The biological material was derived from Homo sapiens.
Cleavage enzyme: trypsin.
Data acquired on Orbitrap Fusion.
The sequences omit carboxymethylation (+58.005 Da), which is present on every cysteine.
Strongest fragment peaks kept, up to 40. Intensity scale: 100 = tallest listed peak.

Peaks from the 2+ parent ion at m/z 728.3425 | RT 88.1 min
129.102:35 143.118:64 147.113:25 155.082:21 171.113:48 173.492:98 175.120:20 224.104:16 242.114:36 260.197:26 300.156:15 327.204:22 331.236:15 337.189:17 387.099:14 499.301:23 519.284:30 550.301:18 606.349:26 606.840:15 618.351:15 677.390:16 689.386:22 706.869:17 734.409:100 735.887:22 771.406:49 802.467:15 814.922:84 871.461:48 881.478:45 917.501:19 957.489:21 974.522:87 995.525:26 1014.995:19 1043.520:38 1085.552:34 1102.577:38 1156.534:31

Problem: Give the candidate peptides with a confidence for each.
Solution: GLECNFGASSTALK
Certainty: 99%
Other contenders: none found

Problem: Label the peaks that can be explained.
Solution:
y1-H2O: 129.10
a2: 143.12
y1: 147.11
b2: 171.11
y2: 260.20
b3: 300.16
y3: 331.24
y6: 606.35
y7: 677.39
y8: 734.41
y9: 881.48
y10: 995.53
y11: 1156.53
Looks chimeric with: GPSLQGDLAVSGDIK/2 at m/z 728.89, with b2 155.08, b3 242.11, y5 519.28, y6 618.35, y7 689.39, y8 802.47, y9 917.50, y10 974.52, y11 1102.58